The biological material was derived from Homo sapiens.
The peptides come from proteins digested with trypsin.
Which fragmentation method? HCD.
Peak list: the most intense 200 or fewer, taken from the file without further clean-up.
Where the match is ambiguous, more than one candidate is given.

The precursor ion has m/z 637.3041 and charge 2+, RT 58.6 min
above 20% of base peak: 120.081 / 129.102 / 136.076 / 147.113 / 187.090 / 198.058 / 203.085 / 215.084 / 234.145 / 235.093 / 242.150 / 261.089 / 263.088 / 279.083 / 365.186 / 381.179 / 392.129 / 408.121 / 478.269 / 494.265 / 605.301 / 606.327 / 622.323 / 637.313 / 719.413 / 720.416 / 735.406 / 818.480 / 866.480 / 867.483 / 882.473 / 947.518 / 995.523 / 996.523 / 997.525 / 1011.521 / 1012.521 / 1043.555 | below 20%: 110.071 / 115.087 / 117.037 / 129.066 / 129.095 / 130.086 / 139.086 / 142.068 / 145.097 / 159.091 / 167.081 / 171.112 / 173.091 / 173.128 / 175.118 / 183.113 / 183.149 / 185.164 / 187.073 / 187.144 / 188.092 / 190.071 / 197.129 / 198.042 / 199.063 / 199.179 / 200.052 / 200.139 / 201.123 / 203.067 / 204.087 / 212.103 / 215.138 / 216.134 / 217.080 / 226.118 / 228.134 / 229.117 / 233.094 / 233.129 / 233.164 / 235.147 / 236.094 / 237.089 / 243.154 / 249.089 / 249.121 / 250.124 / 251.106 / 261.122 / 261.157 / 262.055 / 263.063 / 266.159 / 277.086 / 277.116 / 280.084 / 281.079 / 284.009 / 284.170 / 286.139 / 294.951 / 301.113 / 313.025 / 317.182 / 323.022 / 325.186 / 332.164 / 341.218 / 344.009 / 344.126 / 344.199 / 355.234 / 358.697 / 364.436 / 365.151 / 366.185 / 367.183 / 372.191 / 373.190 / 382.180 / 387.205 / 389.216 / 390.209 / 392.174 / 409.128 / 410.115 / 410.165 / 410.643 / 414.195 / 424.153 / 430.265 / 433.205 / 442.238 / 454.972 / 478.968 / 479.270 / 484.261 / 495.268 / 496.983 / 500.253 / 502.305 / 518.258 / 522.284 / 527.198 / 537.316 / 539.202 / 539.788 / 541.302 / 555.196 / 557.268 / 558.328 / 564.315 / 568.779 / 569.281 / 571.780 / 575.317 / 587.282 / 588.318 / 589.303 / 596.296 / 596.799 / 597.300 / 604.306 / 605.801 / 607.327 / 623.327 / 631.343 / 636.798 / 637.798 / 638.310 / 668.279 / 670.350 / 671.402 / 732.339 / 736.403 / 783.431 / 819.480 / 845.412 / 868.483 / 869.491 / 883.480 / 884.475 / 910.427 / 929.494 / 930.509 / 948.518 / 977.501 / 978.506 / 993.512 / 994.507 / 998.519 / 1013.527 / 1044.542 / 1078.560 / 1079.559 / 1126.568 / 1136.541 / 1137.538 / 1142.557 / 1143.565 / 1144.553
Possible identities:
1. MM[Oxidation]EFLQLMSK	likely
2. M[Oxidation]MEFLQLMSK	unlikely
The site of the modification is ambiguous.
Protein: Ubiquitin-associated protein 1 (UBAP1, Q9NZ09)
Location: 457-466
Neutral mass: 1272.594 Da
Matched peaks, assuming the first: immonium F at 120.081 | y1-H2O at 129.102 | y1-NH3 at 130.086 | y1 at 147.113 | b2-CH4SO at 215.084 | y2-H2O at 216.134 | y2 at 234.145 | y2 M+1 at 235.147 | b2 at 279.083 | b2 M+1 at 280.084 | int(LMS) at 332.164 | b3-CH4SO at 344.126 | int(LQL) at 355.234 | y3 at 365.186 | y3 M+1 at 366.185 | int(QLM) at 373.190 | int(FLQ) at 389.216 | b3 at 408.121 | b3 M+1 at 409.128 | int(M[Oxidation]EF) at 424.153 | y4 at 478.269 | y4 M+1 at 479.270 | int(FLQL) at 502.305 | int(EFLQ) at 518.258 | a4 at 527.198 | b4 at 555.196 | y9 2+ at 571.780 | y5-H2O at 588.318 | y5-NH3 at 589.303 | parent-CH4SO 2+ at 605.301 | parent-CH4SO 2+ M+1 at 605.801 | y5 at 606.327 | y5 M+1 at 607.327 | b5 at 668.279 | y6 at 719.413 | y6 M+1 at 720.416 | b6-CH4SO at 732.339 | y7 at 866.480 | y7 M+1 at 867.483 | y7 M+2 at 868.483 | y7 M+3 at 869.491 | y8 at 995.523 | y8 M+1 at 996.523 | y8 M+2 at 997.525 | y9-CH4SO at 1078.560 | y9-CH4SO M+1 at 1079.559 | y9 at 1142.557 | y9 M+1 at 1143.565